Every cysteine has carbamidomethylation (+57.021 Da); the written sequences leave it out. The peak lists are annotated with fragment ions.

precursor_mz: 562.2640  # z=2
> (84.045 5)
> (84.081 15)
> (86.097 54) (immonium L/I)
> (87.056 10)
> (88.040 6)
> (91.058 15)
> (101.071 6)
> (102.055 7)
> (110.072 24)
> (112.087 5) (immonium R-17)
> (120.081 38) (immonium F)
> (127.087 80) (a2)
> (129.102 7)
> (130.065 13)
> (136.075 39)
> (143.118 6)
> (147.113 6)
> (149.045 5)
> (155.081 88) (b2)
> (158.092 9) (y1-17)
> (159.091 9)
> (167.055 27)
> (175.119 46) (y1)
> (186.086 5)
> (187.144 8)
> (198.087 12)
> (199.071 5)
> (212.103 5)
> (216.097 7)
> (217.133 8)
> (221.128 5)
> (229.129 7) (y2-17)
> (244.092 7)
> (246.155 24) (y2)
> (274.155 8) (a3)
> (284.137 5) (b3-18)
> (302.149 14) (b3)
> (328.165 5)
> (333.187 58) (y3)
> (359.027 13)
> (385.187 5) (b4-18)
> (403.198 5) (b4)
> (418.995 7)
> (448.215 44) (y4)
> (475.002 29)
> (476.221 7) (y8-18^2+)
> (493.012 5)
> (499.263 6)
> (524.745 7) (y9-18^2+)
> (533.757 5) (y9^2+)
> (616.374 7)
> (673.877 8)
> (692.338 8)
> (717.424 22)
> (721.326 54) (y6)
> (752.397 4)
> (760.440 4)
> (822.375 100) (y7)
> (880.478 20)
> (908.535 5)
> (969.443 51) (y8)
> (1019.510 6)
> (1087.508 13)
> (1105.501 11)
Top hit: GPFTCLN[Deamidated]SAR (firm)
Mass error: +0.6 ppm; Share of listed intensity explained: 62%; Cleavages seen: 8 of 9; Precursor neutral mass: 1122.513 Da; Residues whose order the peaks leave open: C5-L6

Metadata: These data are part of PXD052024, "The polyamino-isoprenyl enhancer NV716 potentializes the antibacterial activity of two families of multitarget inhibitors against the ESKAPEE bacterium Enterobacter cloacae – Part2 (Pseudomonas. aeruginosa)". Organism: Pseudomonas aeruginosa BWHPSA046. The digest was prepared with trypsin. Measurements were performed with Q Exactive Plus as the instrument. Fragments with a clear isotope pattern were recalculated as singly charged ions.